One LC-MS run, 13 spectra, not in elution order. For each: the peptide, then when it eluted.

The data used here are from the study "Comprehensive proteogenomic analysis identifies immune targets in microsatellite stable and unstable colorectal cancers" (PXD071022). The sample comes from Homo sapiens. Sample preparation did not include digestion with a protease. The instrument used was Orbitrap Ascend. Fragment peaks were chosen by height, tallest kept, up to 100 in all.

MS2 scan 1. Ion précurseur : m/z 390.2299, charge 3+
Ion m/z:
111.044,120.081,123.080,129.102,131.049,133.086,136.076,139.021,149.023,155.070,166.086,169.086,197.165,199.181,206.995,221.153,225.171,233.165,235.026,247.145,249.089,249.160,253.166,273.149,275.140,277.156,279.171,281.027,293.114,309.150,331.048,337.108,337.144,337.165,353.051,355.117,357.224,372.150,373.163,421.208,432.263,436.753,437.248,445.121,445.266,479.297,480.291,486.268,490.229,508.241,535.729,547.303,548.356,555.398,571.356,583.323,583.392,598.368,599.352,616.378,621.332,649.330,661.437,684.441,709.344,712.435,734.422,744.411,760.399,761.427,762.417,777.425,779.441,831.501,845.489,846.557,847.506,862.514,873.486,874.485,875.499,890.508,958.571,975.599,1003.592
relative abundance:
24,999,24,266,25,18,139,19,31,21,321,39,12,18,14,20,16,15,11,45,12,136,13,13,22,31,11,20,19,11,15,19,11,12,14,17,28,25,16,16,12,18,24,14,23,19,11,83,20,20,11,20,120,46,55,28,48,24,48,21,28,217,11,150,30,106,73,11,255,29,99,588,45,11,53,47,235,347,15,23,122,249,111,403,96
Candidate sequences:
1. KYESIRLLF	firm
Fragment ions: 166.086 -> y1, 279.171 -> y2, 548.356 -> y4, 661.437 -> y5, 421.208 -> b3, 508.241 -> b4, 777.425 -> b6, 890.508 -> b7, 1003.592 -> b8, 275.140 -> b2-NH3, 490.229 -> b4-H2O, 760.399 -> b6-NH3, 873.486 -> b7-NH3, 436.753 -> b7-H2O^2, 437.248 -> b7-NH3^2, 862.514 -> a7, 975.599 -> a8, 293.114 -> int YE, 357.224 -> int SIR, 486.268 -> int ESIR, 120.081 -> Imm-F, 136.076 -> Imm-Y
Recorded at 93.6 min

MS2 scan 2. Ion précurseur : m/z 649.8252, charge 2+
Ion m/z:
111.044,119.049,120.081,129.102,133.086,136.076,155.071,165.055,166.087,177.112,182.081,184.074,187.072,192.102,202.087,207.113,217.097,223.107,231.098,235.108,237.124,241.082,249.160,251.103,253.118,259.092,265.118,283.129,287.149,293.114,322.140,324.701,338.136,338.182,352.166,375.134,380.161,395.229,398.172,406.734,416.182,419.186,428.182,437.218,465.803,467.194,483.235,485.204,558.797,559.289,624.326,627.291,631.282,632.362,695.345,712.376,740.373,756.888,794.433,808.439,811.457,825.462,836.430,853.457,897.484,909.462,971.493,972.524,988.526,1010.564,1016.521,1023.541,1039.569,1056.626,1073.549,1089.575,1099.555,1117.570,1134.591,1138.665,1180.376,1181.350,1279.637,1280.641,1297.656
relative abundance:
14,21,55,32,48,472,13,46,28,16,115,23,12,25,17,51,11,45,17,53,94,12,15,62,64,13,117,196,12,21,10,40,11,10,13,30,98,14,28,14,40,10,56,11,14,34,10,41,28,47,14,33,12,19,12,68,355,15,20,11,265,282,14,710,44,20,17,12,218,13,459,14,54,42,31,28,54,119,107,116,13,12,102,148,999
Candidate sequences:
1. RYYSGLIYTY	firm
Fragment ions: 182.081 -> y1, 283.129 -> y2, 483.235 -> b3, 627.291 -> b5, 740.373 -> b6, 853.457 -> b7, 1016.521 -> b8, 1117.570 -> b9, 559.289 -> b9^2, 265.118 -> y2-H2O, 428.182 -> y3-H2O, 836.430 -> b7-NH3, 1099.555 -> b9-H2O, 712.376 -> a6, 825.462 -> a7, 988.526 -> a8, 1089.575 -> a9, 223.107 -> int YS-CO, 251.103 -> int YS, 136.076 -> Imm-Y
Recorded at 83.5 min

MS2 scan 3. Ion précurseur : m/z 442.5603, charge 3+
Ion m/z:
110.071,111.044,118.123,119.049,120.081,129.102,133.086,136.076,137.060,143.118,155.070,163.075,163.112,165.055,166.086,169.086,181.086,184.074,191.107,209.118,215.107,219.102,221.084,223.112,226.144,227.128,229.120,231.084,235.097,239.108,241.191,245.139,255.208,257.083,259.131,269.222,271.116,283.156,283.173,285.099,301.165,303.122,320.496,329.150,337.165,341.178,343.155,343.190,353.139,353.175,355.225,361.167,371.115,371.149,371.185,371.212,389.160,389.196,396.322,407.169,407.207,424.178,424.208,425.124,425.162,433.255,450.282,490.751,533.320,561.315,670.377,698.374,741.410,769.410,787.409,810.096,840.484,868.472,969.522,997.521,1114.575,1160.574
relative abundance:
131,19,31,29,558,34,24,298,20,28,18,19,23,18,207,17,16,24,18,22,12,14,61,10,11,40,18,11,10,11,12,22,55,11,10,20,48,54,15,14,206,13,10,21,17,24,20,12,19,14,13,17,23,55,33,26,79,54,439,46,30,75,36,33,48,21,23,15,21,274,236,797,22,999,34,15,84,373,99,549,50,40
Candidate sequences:
1. RLYQHAVEYF	firm
Fragment ions: 166.086 -> y1, 329.150 -> y2, 433.255 -> b3, 561.315 -> b4, 698.374 -> b5, 769.410 -> b6, 868.472 -> b7, 997.521 -> b8, 341.178 -> b5-NH3^2, 490.751 -> b8-NH3^2, 533.320 -> a4, 670.377 -> a5, 840.484 -> a7, 969.522 -> a8, 229.120 -> int VE, 110.071 -> Imm-H, 120.081 -> Imm-F, 136.076 -> Imm-Y
Recorded at 67.9 min

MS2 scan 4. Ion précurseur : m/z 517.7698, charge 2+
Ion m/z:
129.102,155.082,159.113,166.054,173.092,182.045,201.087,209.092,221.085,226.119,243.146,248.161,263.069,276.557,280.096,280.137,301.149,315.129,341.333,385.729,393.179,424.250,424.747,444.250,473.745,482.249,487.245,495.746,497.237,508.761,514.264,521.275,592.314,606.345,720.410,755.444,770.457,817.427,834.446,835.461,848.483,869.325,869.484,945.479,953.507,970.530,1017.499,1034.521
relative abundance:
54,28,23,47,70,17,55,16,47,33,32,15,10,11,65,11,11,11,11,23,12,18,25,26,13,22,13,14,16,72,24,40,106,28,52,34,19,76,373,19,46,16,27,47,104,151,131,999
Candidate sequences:
1. AENKAKINM(ox)	firm
Fragment ions: 166.054 -> y1, 280.096 -> y2, 393.179 -> y3, 521.275 -> y4, 592.314 -> y5, 720.410 -> y6, 834.446 -> y7, 482.249 -> y8^2, 201.087 -> b2, 315.129 -> b3, 514.264 -> b5, 755.444 -> b7, 869.484 -> b8, 263.069 -> y2-NH3, 770.457 -> y7-CH4SO, 817.427 -> y7-NH3, 945.479 -> y8-H2O, 473.745 -> y8-NH3^2, 497.237 -> b5-NH3, 173.092 -> a2, 508.761 -> precursor-H2O^2
Recorded at 9.9 min

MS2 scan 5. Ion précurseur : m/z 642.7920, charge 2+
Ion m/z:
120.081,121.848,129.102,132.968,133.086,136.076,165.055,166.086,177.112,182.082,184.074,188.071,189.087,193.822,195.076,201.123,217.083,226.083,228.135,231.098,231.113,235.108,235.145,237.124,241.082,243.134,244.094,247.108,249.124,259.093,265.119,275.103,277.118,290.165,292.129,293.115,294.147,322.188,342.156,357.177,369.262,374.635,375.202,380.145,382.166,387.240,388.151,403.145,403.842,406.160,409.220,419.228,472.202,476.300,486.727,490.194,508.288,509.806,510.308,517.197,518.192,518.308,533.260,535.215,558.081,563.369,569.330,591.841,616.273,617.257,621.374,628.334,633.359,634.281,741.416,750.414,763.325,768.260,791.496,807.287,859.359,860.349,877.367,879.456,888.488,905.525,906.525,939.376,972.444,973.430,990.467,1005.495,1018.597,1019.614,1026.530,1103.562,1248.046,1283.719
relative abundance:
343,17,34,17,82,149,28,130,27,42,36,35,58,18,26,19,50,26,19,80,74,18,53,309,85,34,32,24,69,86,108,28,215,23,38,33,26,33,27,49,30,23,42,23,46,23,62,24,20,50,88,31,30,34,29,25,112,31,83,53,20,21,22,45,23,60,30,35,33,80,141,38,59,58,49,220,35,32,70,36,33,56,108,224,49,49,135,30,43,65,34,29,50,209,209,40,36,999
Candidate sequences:
1. QYENVENLEF	firm
Fragment ions: 166.086 -> y1, 292.129 -> b2, 535.215 -> b4, 634.281 -> b5, 763.325 -> b6, 877.367 -> b7, 277.118 -> y2-H2O, 275.103 -> b2-NH3, 518.192 -> b4-NH3, 616.273 -> b5-H2O, 617.257 -> b5-NH3, 859.359 -> b7-H2O, 860.349 -> b7-NH3, 972.444 -> b8-H2O, 973.430 -> b8-NH3, 357.177 -> int ENL, 472.202 -> int ENVE, 120.081 -> Imm-F, 136.076 -> Imm-Y
Likely interfering peptide: EEFEELVRAY (2+), giving 182.082 -> y1, 259.093 -> b2, 406.160 -> b3, 409.220 -> y3, 508.288 -> y4, 621.374 -> y5, 750.414 -> y6, 879.456 -> y7, 1026.530 -> y8
Recorded at 90.3 min

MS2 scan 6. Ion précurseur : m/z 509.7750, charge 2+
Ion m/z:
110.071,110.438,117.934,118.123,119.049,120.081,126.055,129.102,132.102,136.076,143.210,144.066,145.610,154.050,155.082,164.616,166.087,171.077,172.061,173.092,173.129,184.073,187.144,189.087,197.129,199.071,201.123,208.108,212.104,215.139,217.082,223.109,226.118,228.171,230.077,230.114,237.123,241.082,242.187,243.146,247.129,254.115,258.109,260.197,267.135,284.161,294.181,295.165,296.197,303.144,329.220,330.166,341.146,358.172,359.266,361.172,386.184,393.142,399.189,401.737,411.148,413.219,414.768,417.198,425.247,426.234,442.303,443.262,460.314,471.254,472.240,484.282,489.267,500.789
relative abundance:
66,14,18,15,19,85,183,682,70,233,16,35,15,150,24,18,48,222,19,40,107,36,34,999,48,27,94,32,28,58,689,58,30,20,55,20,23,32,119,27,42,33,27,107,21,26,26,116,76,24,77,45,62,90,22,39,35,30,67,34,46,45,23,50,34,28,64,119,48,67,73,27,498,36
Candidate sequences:
1. SEISLKNDL	firm
Fragment ions: 132.102 -> y1, 247.129 -> y2, 361.172 -> y3, 489.267 -> y4, 401.737 -> y7^2, 217.082 -> b2, 330.166 -> b3, 417.198 -> b4, 471.254 -> y4-H2O, 472.240 -> y4-NH3, 199.071 -> b2-H2O, 399.189 -> b4-H2O, 189.087 -> a2, 173.129 -> int IS-CO, 201.123 -> int IS, 230.077 -> int ND, 242.187 -> int LK, 243.146 -> int KN, 329.220 -> int SLK, 358.172 -> int KND, 442.303 -> int ISLK, 443.262 -> int SLKN
Recorded at 64.4 min

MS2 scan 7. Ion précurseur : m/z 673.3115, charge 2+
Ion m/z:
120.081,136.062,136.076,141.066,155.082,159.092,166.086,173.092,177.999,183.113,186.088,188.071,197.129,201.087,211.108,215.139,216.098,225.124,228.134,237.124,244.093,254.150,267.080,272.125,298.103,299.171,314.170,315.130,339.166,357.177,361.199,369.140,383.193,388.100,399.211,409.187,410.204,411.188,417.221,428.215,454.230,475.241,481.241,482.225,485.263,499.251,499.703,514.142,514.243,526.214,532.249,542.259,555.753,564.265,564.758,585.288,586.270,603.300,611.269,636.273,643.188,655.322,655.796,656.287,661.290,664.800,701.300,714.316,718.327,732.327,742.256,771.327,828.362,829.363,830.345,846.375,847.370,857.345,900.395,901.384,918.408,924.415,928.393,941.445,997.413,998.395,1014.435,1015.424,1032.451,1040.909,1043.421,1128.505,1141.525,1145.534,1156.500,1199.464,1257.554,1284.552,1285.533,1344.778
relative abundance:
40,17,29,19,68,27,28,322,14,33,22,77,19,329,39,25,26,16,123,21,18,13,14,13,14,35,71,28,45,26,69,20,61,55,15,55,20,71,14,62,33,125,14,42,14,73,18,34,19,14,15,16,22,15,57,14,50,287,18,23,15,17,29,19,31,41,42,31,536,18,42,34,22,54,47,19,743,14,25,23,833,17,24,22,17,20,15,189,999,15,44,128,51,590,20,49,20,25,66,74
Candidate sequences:
1. AELNAEDQNRW	firm
Fragment ions: 361.199 -> y2, 475.241 -> y3, 603.300 -> y4, 718.327 -> y5, 847.370 -> y6, 918.408 -> y7, 1032.451 -> y8, 1145.534 -> y9, 201.087 -> b2, 314.170 -> b3, 428.215 -> b4, 499.251 -> b5, 1141.525 -> b10, 585.288 -> y4-H2O, 586.270 -> y4-NH3, 701.300 -> y5-NH3, 829.363 -> y6-H2O, 830.345 -> y6-NH3, 900.395 -> y7-H2O, 901.384 -> y7-NH3, 1014.435 -> y8-H2O, 1015.424 -> y8-NH3, 1128.505 -> y9-NH3, 564.265 -> y9-H2O^2, 564.758 -> y9-NH3^2, 1257.554 -> y10-NH3, 410.204 -> b4-H2O, 411.188 -> b4-NH3, 481.241 -> b5-H2O, 482.225 -> b5-NH3, 611.269 -> b6-NH3, 173.092 -> a2, 664.800 -> precursor-NH3^2, 186.088 -> int NA, 216.098 -> int DQ-CO, 228.134 -> int LN, 244.093 -> int DQ, 299.171 -> int LNA, 315.130 -> int NAE, 339.166 -> int ELN-H2O, 357.177 -> int ELN, 399.211 -> int QNR, 159.092 -> Imm-W
Recorded at 53.9 min

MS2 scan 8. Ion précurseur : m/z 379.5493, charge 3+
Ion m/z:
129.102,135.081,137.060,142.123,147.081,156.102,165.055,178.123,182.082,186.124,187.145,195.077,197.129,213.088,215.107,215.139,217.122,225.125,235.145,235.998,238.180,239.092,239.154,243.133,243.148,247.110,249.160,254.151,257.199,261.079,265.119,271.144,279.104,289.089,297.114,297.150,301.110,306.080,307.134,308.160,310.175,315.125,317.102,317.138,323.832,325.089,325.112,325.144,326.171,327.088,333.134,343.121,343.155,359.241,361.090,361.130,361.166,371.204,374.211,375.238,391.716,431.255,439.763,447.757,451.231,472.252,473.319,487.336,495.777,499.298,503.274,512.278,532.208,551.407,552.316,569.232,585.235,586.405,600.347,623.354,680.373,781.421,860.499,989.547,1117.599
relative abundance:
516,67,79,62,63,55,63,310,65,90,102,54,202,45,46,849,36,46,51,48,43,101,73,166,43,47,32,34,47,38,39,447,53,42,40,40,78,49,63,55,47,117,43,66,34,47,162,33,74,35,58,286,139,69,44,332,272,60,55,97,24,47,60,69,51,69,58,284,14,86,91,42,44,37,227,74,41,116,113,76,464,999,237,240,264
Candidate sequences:
1. IEITGAGGKKY	firm
Fragment ions: 182.082 -> y1, 310.175 -> y2, 552.316 -> y5, 623.354 -> y6, 680.373 -> y7, 781.421 -> y8, 447.757 -> y9^2, 512.278 -> y10^2, 243.133 -> b2, 147.081 -> y2-NH3^2, 503.274 -> y10-H2O^2, 225.125 -> b2-H2O, 215.139 -> a2, 243.148 -> int GGK
Recorded at 38.4 min

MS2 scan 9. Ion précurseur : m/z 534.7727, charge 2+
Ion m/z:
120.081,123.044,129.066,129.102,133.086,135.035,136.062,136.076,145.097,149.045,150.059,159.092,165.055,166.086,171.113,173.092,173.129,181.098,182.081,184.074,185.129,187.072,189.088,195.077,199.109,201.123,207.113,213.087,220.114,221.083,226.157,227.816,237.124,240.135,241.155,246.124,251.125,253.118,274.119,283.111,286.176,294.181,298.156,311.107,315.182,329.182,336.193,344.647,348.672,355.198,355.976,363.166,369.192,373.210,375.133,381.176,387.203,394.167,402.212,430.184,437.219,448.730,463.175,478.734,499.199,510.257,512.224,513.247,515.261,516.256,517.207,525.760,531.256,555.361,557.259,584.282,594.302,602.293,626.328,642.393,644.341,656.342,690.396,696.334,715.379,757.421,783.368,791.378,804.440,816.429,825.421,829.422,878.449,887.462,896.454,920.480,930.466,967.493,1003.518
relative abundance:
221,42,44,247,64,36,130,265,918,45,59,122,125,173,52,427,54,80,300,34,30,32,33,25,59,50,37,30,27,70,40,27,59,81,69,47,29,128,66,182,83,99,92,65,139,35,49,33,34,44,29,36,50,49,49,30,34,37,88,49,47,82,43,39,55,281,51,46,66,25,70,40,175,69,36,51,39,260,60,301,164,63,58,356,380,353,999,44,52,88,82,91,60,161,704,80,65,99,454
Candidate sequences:
1. TALSWKEAY	firm
Fragment ions: 182.081 -> y1, 253.118 -> y2, 510.257 -> y4, 696.334 -> y5, 348.672 -> y5^2, 783.368 -> y6, 896.454 -> y7, 448.730 -> y7^2, 967.493 -> y8, 173.092 -> b2, 286.176 -> b3, 373.210 -> b4, 816.429 -> b7, 887.462 -> b8, 878.449 -> y7-H2O, 355.198 -> b4-H2O, 145.097 -> a2, 173.129 -> int LS-CO, 185.129 -> int AL, 201.123 -> int LS, 246.124 -> int SW-CO, 274.119 -> int SW, 315.182 -> int WK, 329.182 -> int KEA, 369.192 -> int LSW-H2O, 387.203 -> int LSW, 402.212 -> int SWK, 515.261 -> int WKEA, 531.256 -> int SWKE, 136.076 -> Imm-Y, 159.092 -> Imm-W
Recorded at 69.3 min

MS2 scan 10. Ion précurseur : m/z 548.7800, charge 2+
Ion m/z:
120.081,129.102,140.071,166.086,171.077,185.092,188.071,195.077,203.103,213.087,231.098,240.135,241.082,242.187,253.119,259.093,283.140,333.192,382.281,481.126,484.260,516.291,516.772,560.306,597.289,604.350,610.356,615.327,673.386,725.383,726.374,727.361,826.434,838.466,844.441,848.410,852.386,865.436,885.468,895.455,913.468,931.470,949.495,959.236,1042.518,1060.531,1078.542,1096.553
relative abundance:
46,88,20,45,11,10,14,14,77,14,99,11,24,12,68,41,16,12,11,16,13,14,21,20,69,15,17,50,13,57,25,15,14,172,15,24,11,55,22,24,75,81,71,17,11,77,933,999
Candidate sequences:
1. EELKKSESF	firm
Fragment ions: 166.086 -> y1, 253.119 -> y2, 597.289 -> y5, 725.383 -> y6, 838.466 -> y7, 484.260 -> y8^2, 259.093 -> b2, 844.441 -> b7, 931.470 -> b8, 949.495 -> y8-H2O, 241.082 -> b2-H2O, 610.356 -> b5-H2O, 826.434 -> b7-H2O, 913.468 -> b8-H2O, 231.098 -> a2, 1096.553 -> precursor, 120.081 -> Imm-F
Recorded at 29.9 min

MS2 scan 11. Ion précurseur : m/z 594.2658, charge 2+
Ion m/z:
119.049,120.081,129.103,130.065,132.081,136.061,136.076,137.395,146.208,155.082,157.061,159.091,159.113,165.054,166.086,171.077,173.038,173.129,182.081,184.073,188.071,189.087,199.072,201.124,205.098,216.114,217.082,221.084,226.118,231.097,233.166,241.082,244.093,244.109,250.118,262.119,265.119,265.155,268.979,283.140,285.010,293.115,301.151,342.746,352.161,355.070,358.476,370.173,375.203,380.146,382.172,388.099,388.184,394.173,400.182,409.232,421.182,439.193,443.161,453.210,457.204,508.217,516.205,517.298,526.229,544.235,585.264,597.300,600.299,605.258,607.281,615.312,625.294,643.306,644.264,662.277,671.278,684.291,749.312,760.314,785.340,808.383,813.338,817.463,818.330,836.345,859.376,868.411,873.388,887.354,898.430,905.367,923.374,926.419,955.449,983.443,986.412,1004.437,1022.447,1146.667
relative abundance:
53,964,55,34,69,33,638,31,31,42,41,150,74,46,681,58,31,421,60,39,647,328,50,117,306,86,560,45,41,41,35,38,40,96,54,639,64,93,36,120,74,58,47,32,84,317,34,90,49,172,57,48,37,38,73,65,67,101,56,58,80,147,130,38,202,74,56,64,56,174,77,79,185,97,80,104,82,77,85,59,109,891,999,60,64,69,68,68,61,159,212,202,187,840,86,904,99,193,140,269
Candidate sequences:
1. SEYPGAGSSSVF	firm
Fragment ions: 166.086 -> y1, 265.155 -> y2, 808.383 -> y9, 217.082 -> b2, 380.146 -> b3, 605.258 -> b6, 662.277 -> b7, 749.312 -> b8, 836.345 -> b9, 923.374 -> b10, 1022.447 -> b11, 199.072 -> b2-H2O, 516.205 -> b5-H2O, 644.264 -> b7-H2O, 818.330 -> b9-H2O, 905.367 -> b10-H2O, 1004.437 -> b11-H2O, 189.087 -> a2, 585.264 -> precursor-H2O^2, 226.118 -> int PGA, 283.140 -> int PGAG, 370.173 -> int PGAGS, 457.204 -> int PGAGSS, 120.081 -> Imm-F, 136.076 -> Imm-Y
Recorded at 72.8 min

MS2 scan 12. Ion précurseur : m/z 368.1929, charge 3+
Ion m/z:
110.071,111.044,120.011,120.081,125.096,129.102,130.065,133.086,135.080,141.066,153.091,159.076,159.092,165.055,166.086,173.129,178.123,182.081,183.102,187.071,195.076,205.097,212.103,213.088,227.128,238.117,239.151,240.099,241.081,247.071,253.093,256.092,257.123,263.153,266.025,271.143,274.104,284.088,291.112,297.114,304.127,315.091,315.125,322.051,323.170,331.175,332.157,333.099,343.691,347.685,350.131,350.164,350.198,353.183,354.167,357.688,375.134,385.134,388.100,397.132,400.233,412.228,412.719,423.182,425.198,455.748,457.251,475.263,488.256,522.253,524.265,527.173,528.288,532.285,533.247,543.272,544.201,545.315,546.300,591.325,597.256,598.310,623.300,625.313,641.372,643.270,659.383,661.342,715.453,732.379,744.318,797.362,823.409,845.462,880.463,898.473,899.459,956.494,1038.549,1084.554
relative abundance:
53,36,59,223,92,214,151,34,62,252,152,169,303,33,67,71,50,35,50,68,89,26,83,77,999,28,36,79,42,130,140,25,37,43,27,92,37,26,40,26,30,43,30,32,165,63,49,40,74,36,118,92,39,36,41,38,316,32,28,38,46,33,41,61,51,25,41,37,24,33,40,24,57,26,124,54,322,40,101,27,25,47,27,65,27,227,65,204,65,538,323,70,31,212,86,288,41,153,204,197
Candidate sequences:
1. QELAKRDGW	firm
Fragment ions: 205.097 -> y1, 533.247 -> y4, 661.342 -> y5, 331.175 -> y5^2, 732.379 -> y6, 845.462 -> y7, 898.473 -> b8, 357.688 -> y6-H2O^2, 956.494 -> y8-H2O, 240.099 -> b2-H2O, 241.081 -> b2-NH3, 353.183 -> b3-H2O, 354.167 -> b3-NH3, 412.228 -> b7-H2O^2, 412.719 -> b7-NH3^2, 880.463 -> b8-H2O, 400.233 -> int KRD, 457.251 -> int KRDG, 159.092 -> Imm-W
Recorded at 38.7 min

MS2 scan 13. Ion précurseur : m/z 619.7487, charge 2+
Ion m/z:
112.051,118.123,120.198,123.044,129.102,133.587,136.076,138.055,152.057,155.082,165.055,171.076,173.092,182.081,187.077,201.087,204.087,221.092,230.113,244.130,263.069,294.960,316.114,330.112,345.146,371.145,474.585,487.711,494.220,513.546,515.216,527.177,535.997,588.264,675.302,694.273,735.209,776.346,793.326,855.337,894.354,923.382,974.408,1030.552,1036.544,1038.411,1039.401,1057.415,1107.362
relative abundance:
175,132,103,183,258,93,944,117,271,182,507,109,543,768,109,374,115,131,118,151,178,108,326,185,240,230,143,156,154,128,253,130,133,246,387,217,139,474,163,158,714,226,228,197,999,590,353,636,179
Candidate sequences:
1. AEDM(ox)TSKDYY	firm
Fragment ions: 182.081 -> y1, 345.146 -> y2, 588.264 -> y4, 675.302 -> y5, 776.346 -> y6, 923.382 -> y7, 1038.411 -> y8, 201.087 -> b2, 316.114 -> b3, 894.354 -> b8, 1057.415 -> b9, 974.408 -> y8-CH4SO, 1039.401 -> b9-H2O, 173.092 -> a2, 244.130 -> int KD, 263.069 -> int DM(ox), 136.076 -> Imm-Y
Recorded at 32.9 min